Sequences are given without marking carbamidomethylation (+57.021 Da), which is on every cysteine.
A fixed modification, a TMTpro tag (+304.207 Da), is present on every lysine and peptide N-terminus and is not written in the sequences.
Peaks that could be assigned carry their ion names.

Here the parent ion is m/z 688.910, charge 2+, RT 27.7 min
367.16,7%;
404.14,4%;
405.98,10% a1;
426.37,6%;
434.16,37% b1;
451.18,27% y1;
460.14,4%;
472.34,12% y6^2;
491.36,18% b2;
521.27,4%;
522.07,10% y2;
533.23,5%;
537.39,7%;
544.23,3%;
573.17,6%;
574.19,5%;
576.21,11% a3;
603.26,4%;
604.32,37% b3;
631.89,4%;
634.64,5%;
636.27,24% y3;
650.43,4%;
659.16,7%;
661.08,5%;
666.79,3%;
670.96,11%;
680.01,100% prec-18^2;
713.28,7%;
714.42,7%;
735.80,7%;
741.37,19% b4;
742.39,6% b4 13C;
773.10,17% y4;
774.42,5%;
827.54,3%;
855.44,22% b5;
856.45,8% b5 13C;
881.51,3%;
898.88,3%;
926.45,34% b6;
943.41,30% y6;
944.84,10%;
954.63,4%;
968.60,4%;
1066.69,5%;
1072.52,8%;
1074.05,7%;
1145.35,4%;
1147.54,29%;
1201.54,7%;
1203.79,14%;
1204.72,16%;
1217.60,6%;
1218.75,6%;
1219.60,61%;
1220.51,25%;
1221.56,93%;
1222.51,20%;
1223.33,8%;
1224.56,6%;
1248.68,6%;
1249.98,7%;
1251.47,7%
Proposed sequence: EGLHNAK
ID confidence: 98%
Not ruled out: none found
PTMs: only the fixed ones | Molecular formula: C48[13C]14H103N13[15N]4O17 | Calculated mass: 1375.8069 Da | Matched intensity: 47% | Backbone bonds with an ion: 6 of 6 | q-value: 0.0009 | Precursor neutral mass: 1375.805 Da | Order not shown by the fragments: none

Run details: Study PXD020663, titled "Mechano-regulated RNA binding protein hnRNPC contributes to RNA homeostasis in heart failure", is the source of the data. The sample material stems from Homo sapiens. Protease used: trypsin. Acquisition details: instrument Orbitrap Fusion Lumos, fragmentation CID. Low-resolution MS/MS; allow 0.5 m/z on fragment masses.